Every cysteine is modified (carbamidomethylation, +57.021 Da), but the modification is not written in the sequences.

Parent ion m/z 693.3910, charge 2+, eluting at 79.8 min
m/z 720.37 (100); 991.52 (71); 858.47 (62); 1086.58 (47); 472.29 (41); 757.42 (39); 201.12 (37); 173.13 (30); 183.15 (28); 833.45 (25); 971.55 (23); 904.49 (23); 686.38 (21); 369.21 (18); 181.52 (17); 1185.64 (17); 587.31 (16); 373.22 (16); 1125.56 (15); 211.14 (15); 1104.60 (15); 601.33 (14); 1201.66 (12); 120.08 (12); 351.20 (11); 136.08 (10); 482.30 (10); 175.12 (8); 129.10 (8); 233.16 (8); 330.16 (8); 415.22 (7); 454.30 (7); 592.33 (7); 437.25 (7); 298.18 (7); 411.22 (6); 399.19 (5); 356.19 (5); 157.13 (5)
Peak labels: y6 = 720.37, y9 = 991.52, int(LS) = 201.12, int(LS-28) = 173.13, int(PL-28) = 183.15, y7 = 833.45, y8 = 904.49, int(APLS) = 369.21, int(PL) = 211.14, y10 = 1104.60, y11^2 = 601.33, y11 = 1201.66, imm(Y) = 136.08, b5 = 482.30, y1 = 175.12, a5 = 454.30, y11-18^2 = 592.33, y3 = 437.25, int(PLS) = 298.18, a2 = 157.13
Proposed peptides: {"LAPLSALPADYVR": "very strong"}
PTMs: none | Molecular formula: C64H104N16O18 | Explained intensity: 54% | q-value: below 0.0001 | Protein's organism: Toxoplasma gondii | Precursor neutral mass: 1384.767 Da

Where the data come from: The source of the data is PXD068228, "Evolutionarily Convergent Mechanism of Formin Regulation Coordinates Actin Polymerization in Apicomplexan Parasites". Organism(s): Toxoplasma gondii ME49. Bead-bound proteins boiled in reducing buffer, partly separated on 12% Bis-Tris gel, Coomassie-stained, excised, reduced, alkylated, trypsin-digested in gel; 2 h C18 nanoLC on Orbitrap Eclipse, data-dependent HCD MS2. Peptides were produced with trypsin as the protease. The instrument used was Orbitrap Eclipse.